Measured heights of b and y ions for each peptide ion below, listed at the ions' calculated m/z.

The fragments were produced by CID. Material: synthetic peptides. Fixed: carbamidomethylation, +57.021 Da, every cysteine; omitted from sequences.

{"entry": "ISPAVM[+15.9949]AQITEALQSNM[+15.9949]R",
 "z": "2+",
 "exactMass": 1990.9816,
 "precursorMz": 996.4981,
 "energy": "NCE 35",
 "msms": [[436.197, 3, "y3+"], [468.282, 2, "b5+"], [523.229, 16, "y4+"], [615.317, 2, "b6+"], [651.288, 16, "y5+"], [686.354, 2, "b7+"], [764.372, 13, "y6+"], [812.395, 2, "y14++"], [814.413, 6, "b8+"], [835.409, 15, "y7+"], [896.440, 100, "y16++"], [927.497, 13, "b9+"], [939.956, 3, "y17++"], [964.452, 29, "y8+"], [1028.544, 4, "b10+"], [1065.499, 25, "y9+"], [1157.587, 7, "b11+"], [1178.583, 14, "y10+"], [1228.624, 9, "b12+"], [1306.642, 9, "y11+"], [1341.708, 12, "b13+"], [1377.679, 11, "y12+"], [1469.767, 11, "b14+"], [1524.714, 12, "y13+"], [1556.799, 2, "b15+"], [1623.783, 2, "y14+"], [1817.877, 1, "b17+"]]}

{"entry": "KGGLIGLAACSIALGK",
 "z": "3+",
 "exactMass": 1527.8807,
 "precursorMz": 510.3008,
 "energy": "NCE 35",
 "msms": [[186.124, 3, "b2+"], [204.134, 30, "y2+"], [294.689, 3, "y6++"], [317.218, 24, "y3+"], [320.213, 8, "b7++"], [355.732, 32, "b8++"], [356.229, 17, "b4+"], [374.705, 27, "y7++"], [388.255, 35, "y4+"], [391.250, 62, "b9++"], [410.223, 58, "y8++"], [445.742, 21, "y9++"], [469.313, 11, "b5+"], [471.266, 34, "b10++"], [501.340, 27, "y5+"], [502.284, 8, "y10++"], [526.335, 13, "b6+"], [530.795, 4, "y11++"], [571.324, 27, "b12++"], [587.337, 3, "y12++"], [588.372, 52, "y6+"], [606.842, 56, "b13++"], [639.419, 45, "b7+"], [663.384, 100, "b14++"], [691.895, 15, "b15++"], [700.900, 3, "y15++"], [710.456, 51, "b8+"], [748.402, 70, "y7+"], [781.493, 17, "b9+"], [819.439, 30, "y8+"], [890.476, 8, "y9+"], [941.524, 3, "b10+"]]}

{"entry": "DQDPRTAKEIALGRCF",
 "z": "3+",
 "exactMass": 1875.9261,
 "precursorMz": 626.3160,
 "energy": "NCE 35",
 "msms": [[244.093, 10, "b2+"], [326.117, 3, "y2+"], [359.120, 17, "b3+"], [362.184, 1, "y6++"], [418.726, 2, "y7++"], [456.173, 2, "b4+"], [456.730, 4, "b8++"], [482.218, 6, "y3+"], [483.247, 3, "y8++"], [521.252, 33, "b9++"], [539.240, 56, "y4+"], [547.295, 6, "y9++"], [577.794, 31, "b10++"], [582.813, 33, "y10++"], [612.274, 7, "b5+"], [613.312, 10, "b11++"], [633.337, 1, "y11++"], [652.324, 54, "y5+"], [669.854, 15, "b12++"], [698.365, 2, "b13++"], [711.388, 2, "y12++"], [713.321, 2, "b6+"], [723.361, 59, "y6+"], [759.914, 100, "y13++"], [776.416, 6, "b14++"], [784.358, 11, "b7+"], [817.428, 10, "y14++"], [836.445, 23, "y7+"], [856.431, 8, "b15++"], [912.453, 12, "b8+"], [965.487, 10, "y8+"], [1041.496, 3, "b9+"]]}

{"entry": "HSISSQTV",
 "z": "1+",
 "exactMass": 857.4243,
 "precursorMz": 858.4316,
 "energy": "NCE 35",
 "msms": [[338.182, 13, "b3+"], [425.214, 14, "b4+"], [434.225, 3, "y4+"], [512.246, 14, "b5+"], [521.257, 3, "y5+"], [634.341, 18, "y6+"], [640.305, 89, "b6+"], [721.373, 8, "y7+"], [741.353, 100, "b7+"]]}

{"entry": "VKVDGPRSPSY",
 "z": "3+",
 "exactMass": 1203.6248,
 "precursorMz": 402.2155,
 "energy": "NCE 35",
 "msms": [[182.081, 15, "y1+"], [468.767, 3, "b9++"], [489.238, 1, "y9++"], [512.283, 100, "b10++"]]}

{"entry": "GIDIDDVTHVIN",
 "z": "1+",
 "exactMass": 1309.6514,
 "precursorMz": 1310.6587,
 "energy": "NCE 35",
 "msms": [[482.272, 3, "y4+"], [583.320, 3, "y5+"], [682.388, 1, "y6+"], [797.415, 3, "y7+"], [829.394, 1, "b8+"], [966.453, 22, "b9+"], [1025.526, 5, "y9+"], [1065.521, 100, "b10+"], [1140.553, 2, "y10+"], [1178.605, 79, "b11+"]]}

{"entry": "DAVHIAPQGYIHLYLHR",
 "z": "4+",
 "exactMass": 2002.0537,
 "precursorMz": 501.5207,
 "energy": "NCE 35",
 "msms": [[187.071, 2, "b2+"], [304.164, 6, "b6++"], [352.690, 3, "b7++"], [372.210, 1, "y8+++"], [391.217, 3, "y9+++"], [416.719, 19, "b8++"], [423.199, 2, "b4+"], [445.230, 3, "b9++"], [466.254, 100, "y11+++"], [476.280, 7, "y7++"], [489.933, 2, "y12+++"], [526.762, 1, "b10++"], [536.283, 3, "b5+"], [557.811, 5, "y8++"], [573.314, 5, "y14+++"], [586.322, 39, "y9++"], [606.337, 24, "y15+++"], [607.320, 48, "b6+"], [650.352, 8, "y10++"], [651.833, 2, "b12++"], [698.878, 21, "y11++"], [704.373, 2, "b7+"], [790.938, 1, "y13++"]]}

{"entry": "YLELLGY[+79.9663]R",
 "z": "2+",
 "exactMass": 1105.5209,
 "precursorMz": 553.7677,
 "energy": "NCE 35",
 "msms": [[277.155, 22, "b2+"], [294.631, 2, "y4++"], [406.197, 24, "b3+"], [415.694, 3, "y6++"], [418.149, 8, "y2+"], [472.236, 2, "y7++"], [475.170, 100, "y3+"], [519.281, 32, "b4+"], [588.254, 45, "y4+"], [632.365, 51, "b5+"], [689.387, 4, "b6+"], [701.338, 32, "y5+"], [830.381, 51, "y6+"], [932.417, 2, "b7+"], [943.465, 2, "y7+"]]}